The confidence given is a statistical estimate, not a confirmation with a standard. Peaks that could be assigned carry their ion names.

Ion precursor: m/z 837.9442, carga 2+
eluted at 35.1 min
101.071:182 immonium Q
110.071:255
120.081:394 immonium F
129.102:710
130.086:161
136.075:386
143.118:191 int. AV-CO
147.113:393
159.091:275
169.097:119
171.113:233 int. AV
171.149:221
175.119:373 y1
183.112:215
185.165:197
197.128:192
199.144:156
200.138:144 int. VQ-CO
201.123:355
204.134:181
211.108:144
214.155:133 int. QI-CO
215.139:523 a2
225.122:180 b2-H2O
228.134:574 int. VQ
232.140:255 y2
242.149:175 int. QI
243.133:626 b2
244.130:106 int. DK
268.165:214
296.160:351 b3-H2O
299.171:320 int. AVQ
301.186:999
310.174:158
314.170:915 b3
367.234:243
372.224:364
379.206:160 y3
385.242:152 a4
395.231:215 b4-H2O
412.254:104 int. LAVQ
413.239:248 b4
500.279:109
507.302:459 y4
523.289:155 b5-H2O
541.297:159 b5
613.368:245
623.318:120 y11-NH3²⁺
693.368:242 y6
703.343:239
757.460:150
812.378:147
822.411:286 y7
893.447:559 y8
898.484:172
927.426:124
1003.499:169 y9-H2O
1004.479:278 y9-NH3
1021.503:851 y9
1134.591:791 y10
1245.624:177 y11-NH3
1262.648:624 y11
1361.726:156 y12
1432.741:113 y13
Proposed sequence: ELAVQIQAEADKFGR
How sure: 99%
Other contenders: none close
PTMs: none; Calculated monoisotopic mass: 1673.8737 Da; Precursor error: +0.1 ppm; Explained intensity: 62%; Cleavages seen: 12 of 14; Protein match: Helicase ATP-binding domain-containing protein (PCOR1329_LOCUS69430, A0ABN9WSY8); Observed mass: 1673.874 Da

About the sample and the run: organism=Prorocentrum donghaiense. Proteins were digested with trypsin. Precursors were fragmented using HCD; instrument: Q Exactive HF.